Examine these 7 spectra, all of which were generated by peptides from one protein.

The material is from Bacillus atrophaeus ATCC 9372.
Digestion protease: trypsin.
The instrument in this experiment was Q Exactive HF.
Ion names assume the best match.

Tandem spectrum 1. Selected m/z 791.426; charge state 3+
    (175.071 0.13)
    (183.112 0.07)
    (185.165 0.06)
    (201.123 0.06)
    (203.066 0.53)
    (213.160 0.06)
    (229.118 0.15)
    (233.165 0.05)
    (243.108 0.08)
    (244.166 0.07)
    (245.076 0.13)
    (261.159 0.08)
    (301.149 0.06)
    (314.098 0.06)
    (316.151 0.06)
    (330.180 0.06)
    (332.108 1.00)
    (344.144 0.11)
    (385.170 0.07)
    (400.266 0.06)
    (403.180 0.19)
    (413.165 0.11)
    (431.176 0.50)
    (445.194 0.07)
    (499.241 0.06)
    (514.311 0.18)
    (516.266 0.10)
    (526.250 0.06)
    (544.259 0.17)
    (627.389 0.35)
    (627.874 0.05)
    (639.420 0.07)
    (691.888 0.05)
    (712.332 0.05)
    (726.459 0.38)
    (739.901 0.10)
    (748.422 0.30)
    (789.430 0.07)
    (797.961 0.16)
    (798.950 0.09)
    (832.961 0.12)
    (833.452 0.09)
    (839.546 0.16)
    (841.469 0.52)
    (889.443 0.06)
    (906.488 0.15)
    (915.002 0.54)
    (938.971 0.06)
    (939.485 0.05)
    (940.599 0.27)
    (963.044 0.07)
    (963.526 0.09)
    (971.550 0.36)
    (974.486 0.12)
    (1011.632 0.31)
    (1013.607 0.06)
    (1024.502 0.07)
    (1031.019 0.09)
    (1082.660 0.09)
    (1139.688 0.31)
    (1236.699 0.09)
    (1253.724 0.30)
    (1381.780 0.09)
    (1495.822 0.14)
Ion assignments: {"244.166": "y2", "400.266": "y3", "514.311": "y4", "627.389": "y5", "726.459": "y6", "839.546": "y7", "940.599": "y8", "1011.632": "y9", "1082.660": "y10", "1139.688": "y11", "1253.724": "y12", "1381.780": "y13", "1495.822": "y14", "748.422": "y14++", "797.961": "y15++", "841.469": "y16++", "915.002": "y17++", "971.550": "y18++", "203.066": "b2", "332.108": "b3", "431.176": "b4", "544.259": "b5", "1236.699": "y12-NH3", "739.901": "y14-NH3++", "789.430": "y15-NH3++", "832.961": "y16-NH3++", "906.488": "y17-NH3++", "963.044": "y18-NH3++", "314.098": "b3-H2O", "413.165": "b4-H2O", "526.250": "b5-H2O", "175.071": "a2", "403.180": "a4", "516.266": "a5", "185.165": "internal VL-CO", "201.123": "internal EV-CO", "213.160": "internal VL", "229.118": "internal EV", "233.165": "internal LF-CO", "243.108": "internal NQ", "245.076": "internal DE", "261.159": "internal LF", "301.149": "internal SVN", "344.144": "internal DEV"}
Assignment: SDEVLFSVNQNGAATIVLNRPK 99%

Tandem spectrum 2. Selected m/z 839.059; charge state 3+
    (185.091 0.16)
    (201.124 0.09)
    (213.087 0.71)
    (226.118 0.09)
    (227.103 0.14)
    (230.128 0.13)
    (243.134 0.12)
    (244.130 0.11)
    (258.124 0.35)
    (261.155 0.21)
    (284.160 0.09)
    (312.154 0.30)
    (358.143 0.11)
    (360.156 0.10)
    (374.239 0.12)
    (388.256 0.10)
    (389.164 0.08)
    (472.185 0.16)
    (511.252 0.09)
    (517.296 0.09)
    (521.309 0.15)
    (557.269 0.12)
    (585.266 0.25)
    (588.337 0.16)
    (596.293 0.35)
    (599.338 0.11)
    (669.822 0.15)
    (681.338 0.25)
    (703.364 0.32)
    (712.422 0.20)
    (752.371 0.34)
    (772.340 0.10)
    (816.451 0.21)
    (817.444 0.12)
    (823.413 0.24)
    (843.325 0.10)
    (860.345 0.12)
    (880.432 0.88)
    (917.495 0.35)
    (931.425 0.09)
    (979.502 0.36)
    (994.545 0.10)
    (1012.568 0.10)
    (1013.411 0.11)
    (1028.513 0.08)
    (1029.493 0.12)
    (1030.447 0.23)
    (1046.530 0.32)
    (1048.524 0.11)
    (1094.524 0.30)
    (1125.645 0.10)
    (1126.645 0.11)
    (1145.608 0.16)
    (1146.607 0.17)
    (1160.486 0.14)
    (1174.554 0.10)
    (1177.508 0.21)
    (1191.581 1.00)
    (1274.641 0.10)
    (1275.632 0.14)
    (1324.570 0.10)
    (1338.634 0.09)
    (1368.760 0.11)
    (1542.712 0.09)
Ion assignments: {"261.155": "y2", "374.239": "y3", "521.309": "y4", "681.338": "y5", "752.371": "y6", "823.413": "y7", "880.432": "y8", "979.502": "y9", "1094.524": "y10", "1191.581": "y11", "596.293": "y11++", "1338.634": "y12", "669.822": "y12++", "258.124": "b2", "389.164": "b3", "860.345": "b7", "1030.447": "b9", "1177.508": "b10", "1324.570": "b11", "244.130": "y2-NH3", "1174.554": "y11-NH3", "843.325": "b7-NH3", "1013.411": "b9-NH3", "1160.486": "b10-NH3", "230.128": "a2", "185.091": "internal PD-CO", "213.087": "internal PD", "227.103": "internal PE", "312.154": "internal PDV", "358.143": "internal MPE", "360.156": "internal FPD", "472.185": "internal PEMN", "511.252": "internal PDVGAA", "585.266": "internal PEMNI"}
Assignment: WAMPEMNIGFFPDVGAAC(cam)FLNK 99%
Likely co-fragmented peptide: DKLELIAQTLLEVETLDAEQIK, charge 3, m/z 838.13; its peaks: y3 388.256, y4 517.296, y5 588.337, b5 599.338, y6 703.364, b6 712.422, y8 917.495, b9 1012.568, y9 1046.530, b10 1125.645, y10 1145.608, y11 1274.641

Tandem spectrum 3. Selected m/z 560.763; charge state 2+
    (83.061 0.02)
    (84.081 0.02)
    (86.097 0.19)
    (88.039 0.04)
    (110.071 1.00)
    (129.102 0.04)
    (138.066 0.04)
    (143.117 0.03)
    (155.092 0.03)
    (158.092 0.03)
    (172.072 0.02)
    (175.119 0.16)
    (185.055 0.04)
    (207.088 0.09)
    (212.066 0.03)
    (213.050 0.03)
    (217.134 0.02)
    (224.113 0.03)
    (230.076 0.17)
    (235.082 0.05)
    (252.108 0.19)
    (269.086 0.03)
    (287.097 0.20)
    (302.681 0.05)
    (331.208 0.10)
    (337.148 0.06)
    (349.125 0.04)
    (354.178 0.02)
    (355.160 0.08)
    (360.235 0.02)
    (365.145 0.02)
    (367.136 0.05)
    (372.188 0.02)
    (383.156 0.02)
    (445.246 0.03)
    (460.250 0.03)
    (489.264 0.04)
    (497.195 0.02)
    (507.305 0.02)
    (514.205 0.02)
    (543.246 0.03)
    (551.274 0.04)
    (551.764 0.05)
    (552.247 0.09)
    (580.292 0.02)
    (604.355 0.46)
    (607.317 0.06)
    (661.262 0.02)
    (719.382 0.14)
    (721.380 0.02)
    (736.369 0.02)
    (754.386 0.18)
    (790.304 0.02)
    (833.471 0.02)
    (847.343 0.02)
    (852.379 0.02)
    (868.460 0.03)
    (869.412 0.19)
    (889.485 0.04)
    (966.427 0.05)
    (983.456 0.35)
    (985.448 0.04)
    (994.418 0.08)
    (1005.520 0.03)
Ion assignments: {"175.119": "y1", "331.208": "y3", "460.250": "y4", "607.317": "y5", "754.386": "y6", "869.412": "y7", "983.456": "y8", "252.108": "b2", "367.136": "b3", "514.205": "b4", "790.304": "b6", "158.092": "y1-NH3", "736.369": "y6-H2O", "852.379": "y7-NH3", "966.427": "y8-NH3", "235.082": "b2-NH3", "349.125": "b3-H2O", "224.113": "a2", "552.247": "prec-NH3++", "88.039": "imm. D", "110.071": "imm. H"}
Assignment: HNDFFEGVR 99%
Likely co-fragmented peptide: DNGIDPFGKR, charge 2, m/z 559.78; its peaks: b2 230.076, b3 287.097, y3 360.235, y4 507.305, y5 604.355, y6 719.382, y8 889.485

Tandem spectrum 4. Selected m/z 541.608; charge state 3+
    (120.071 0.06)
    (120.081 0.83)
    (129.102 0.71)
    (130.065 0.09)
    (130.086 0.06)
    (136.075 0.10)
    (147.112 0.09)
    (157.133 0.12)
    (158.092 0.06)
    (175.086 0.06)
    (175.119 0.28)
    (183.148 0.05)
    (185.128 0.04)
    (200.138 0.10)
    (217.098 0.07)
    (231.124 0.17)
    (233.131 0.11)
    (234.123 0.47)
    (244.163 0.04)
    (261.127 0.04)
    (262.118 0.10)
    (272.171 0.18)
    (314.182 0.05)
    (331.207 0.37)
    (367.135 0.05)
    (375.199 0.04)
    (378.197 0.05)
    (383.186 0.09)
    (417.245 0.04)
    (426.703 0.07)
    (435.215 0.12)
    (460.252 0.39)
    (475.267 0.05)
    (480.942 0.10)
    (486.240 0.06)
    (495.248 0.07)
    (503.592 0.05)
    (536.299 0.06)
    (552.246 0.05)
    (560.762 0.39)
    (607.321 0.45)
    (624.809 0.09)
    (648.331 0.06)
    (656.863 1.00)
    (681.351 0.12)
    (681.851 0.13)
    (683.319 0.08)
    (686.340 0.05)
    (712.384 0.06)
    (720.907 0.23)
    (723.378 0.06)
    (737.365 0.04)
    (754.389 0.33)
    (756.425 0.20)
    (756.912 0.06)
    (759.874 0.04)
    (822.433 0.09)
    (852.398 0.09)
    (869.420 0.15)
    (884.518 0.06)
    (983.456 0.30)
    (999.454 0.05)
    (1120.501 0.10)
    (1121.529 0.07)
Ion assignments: {"175.119": "y1", "331.207": "y3", "460.252": "y4", "607.321": "y5", "983.456": "y8", "1120.501": "y9", "560.762": "y9++", "624.809": "y10++", "681.351": "y11++", "503.592": "y12+++", "262.118": "b2", "375.199": "b3", "754.389": "b6", "869.420": "b7", "435.215": "b7++", "158.092": "y1-NH3", "314.182": "y3-NH3", "552.246": "y9-NH3++", "737.365": "b6-NH3", "852.398": "b7-NH3", "426.703": "b7-NH3++", "999.454": "b8-NH3", "234.123": "a2", "367.135": "internal HND", "120.081": "imm. F", "681.851": "y11++ M+1"}
Assignment: NFLKHNDFFEGVR 99%

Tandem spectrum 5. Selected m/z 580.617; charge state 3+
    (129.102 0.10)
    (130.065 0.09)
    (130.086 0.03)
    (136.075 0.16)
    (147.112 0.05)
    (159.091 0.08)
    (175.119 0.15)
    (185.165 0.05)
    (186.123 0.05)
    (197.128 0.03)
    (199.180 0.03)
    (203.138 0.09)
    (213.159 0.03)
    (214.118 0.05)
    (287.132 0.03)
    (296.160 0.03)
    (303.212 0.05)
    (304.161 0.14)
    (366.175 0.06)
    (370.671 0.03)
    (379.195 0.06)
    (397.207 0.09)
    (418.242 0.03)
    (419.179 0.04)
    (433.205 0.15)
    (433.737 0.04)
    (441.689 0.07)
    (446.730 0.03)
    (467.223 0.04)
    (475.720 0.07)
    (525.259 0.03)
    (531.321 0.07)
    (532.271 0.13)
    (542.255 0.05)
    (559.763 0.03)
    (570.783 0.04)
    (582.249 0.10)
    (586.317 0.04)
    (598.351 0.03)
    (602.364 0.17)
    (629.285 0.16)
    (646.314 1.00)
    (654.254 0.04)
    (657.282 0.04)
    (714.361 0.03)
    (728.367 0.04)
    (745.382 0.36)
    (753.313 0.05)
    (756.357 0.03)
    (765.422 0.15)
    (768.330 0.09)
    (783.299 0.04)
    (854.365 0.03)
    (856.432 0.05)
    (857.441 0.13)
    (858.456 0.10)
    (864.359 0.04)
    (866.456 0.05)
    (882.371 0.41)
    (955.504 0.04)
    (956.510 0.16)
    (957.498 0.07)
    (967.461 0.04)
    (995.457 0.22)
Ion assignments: {"175.119": "y1", "304.161": "y2", "433.205": "y3", "532.271": "y4", "646.314": "y5", "745.382": "y6", "858.456": "y7", "756.357": "y12++", "366.175": "b3", "467.223": "b4", "582.249": "b5", "768.330": "b6", "882.371": "b7", "441.689": "b7++", "995.457": "b8", "287.132": "y2-NH3", "629.285": "y5-NH3", "864.359": "b7-H2O", "967.461": "a8", "185.165": "internal LV-CO", "186.123": "internal VN-CO", "213.159": "internal LV", "214.118": "internal VN", "159.091": "imm. W"}
Assignment: VEHTDWNLVNVEER 99%

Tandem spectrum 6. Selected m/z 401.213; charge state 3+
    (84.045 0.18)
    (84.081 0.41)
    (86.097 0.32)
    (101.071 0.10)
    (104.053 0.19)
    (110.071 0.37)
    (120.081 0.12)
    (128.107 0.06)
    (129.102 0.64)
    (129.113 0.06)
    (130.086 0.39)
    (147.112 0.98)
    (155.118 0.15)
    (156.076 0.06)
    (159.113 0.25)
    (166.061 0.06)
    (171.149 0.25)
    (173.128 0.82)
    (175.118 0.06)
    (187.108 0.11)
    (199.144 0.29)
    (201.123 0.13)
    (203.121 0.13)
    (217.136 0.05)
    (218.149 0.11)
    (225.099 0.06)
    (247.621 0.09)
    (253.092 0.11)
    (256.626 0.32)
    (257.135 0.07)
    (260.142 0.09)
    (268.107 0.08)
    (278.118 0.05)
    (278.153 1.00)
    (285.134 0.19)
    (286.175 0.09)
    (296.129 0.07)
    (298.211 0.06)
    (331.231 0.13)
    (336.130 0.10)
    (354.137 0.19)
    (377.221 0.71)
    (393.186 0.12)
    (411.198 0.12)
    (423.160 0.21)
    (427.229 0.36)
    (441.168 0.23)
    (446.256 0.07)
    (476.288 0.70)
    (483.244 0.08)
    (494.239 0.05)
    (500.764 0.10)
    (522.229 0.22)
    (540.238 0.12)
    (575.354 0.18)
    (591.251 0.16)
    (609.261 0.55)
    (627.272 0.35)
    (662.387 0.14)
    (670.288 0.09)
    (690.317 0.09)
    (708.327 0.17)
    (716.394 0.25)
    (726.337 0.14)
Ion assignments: {"147.112": "y1", "278.153": "y2", "377.221": "y3", "476.288": "y4", "575.354": "y5", "662.387": "y6", "354.137": "b3", "441.168": "b4", "540.238": "b5", "627.272": "b6", "726.337": "b7", "129.102": "y1-H2O", "130.086": "y1-NH3", "260.142": "y2-H2O", "336.130": "b3-H2O", "423.160": "b4-H2O", "522.229": "b5-H2O", "609.261": "b6-H2O", "708.327": "b7-H2O", "159.113": "internal SV-CO", "171.149": "internal VV-CO", "187.108": "internal SV", "199.144": "internal VV", "225.099": "internal HS", "253.092": "internal DH", "286.175": "internal VSV", "298.211": "internal VVV", "411.198": "internal HSVS", "84.081": "imm. K-NH3", "104.053": "imm. M", "110.071": "imm. H"}
Assignment: TDHSVSVVVMK 99%

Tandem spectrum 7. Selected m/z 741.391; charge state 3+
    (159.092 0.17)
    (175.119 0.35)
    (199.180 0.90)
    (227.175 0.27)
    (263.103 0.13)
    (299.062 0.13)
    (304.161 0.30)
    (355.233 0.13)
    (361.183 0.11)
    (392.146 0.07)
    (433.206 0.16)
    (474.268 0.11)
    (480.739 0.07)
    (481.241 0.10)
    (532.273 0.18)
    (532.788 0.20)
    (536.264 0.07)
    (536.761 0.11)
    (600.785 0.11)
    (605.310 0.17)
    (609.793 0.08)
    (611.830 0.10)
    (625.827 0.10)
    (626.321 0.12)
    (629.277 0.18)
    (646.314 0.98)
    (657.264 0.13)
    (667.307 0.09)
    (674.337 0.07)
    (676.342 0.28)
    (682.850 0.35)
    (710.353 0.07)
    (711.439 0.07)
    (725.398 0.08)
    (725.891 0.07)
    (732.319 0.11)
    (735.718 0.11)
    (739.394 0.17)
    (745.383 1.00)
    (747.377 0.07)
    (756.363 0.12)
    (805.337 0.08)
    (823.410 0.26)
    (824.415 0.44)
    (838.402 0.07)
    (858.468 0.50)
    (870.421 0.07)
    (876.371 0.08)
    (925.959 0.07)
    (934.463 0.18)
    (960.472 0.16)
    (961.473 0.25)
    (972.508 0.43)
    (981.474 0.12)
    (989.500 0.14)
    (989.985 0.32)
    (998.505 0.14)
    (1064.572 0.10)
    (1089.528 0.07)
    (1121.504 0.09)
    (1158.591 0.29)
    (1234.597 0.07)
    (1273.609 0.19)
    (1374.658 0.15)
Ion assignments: {"175.119": "y1", "304.161": "y2", "433.206": "y3", "532.273": "y4", "646.314": "y5", "745.383": "y6", "858.468": "y7", "972.508": "y8", "1158.591": "y9", "1273.609": "y10", "1374.658": "y11", "756.363": "y12++", "870.421": "y14++", "934.463": "y15++", "998.505": "y16++", "227.175": "b2", "355.233": "b3", "711.439": "b6", "1064.572": "b9", "532.788": "b9++", "625.827": "b10++", "682.850": "b11++", "739.394": "b12++", "925.959": "y15-NH3++", "989.500": "y16-H2O++", "989.985": "y16-NH3++", "674.337": "b11-NH3++", "199.180": "a2", "735.718": "prec-NH3+++", "159.092": "imm. W"}
Assignment: LIQKVEHTDWNLVNVEER 99%

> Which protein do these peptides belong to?
3-hydroxyisobutyryl-CoA hydrolase (BATR1942_02830, A0ABN3Z7M7).

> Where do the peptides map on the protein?
SDEVLFSVNQNGAATIVLNRPK (2-23), TDHSVSVVVMK (45-55), WAMPEMNIGFFPDVGAACFLNK (135-156), LIQKVEHTDWNLVNVEER (195-212), VEHTDWNLVNVEER (199-212), NFLKHNDFFEGVR (304-316), HNDFFEGVR (308-316).

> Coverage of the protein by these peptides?
24% (86 of 353 residues).